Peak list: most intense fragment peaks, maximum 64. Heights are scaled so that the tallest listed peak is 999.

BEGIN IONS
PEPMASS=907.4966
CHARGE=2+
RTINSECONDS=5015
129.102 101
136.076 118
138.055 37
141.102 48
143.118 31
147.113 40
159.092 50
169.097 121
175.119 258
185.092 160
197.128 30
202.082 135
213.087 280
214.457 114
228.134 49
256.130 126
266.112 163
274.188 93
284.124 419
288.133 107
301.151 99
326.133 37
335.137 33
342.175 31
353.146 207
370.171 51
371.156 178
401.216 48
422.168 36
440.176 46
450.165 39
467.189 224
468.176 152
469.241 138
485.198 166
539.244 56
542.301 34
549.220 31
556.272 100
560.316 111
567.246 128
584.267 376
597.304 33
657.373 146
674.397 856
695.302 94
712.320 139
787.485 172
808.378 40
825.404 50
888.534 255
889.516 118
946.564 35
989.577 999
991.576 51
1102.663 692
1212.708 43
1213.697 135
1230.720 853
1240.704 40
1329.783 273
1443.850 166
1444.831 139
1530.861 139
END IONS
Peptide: DPASNVQITTIPW[Trp->Kynurenin]IVR 0.85 / another sequence or form 0.15
Formula: C81H132N22O25
Precursor error: +2.9 ppm
Intensity explained: 87%
Bonds covered: 12 of 15
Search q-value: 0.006
From protein: Uncharacterized protein (DPMN_037637, A0A9D4RQ01)
Position in protein: 74-89
Species: Dreissena polymorpha
Observed mass: 1812.979 Da
Residues the ladder does not order: D1-P2, P12-I14
What each peak is:
- 141.102: PA-CO internal
- 159.092: Imm-W
- 169.097: PA internal
- 175.119: y1
- 185.092: a2
- 202.082: SN internal
- 213.087: b2
- 228.134: VQ internal
- 256.130: a3
- 266.112: b3-H2O
- 274.188: y2
- 284.124: b3
- 288.133: PW[Trp->Kynurenin] internal
- 301.151: SNV internal
- 342.175: NVQ internal
- 353.146: b4-H2O
- 370.171: PASN internal
- 371.156: b4
- 401.216: IPW[Trp->Kynurenin] internal
- 467.189: b5-H2O
- 468.176: b5-NH3
- 469.241: PASNV internal
- 485.198: b5
- 556.272: a6
- 560.316: y4-NH3
- 567.246: b6-NH3
- 584.267: b6
- 657.373: y5-NH3
- 674.397: y5
- 695.302: b7-NH3
- 712.320: b7
- 787.485: y6
- 808.378: b8-NH3
- 825.404: b8
- 888.534: y7
- 989.577: y8
- 1102.663: y9
- 1212.708: y10-H2O
- 1213.697: y10-NH3
- 1230.720: y10
- 1329.783: y11
- 1530.861: y13

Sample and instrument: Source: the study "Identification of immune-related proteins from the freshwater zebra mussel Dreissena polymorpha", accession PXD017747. The sample was sourced from Dreissena polymorpha. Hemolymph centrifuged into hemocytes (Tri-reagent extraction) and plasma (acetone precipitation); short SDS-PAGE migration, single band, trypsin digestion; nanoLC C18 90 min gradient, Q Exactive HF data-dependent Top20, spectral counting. The digest was prepared with trypsin. Acquisition instrument: Q Exactive HF.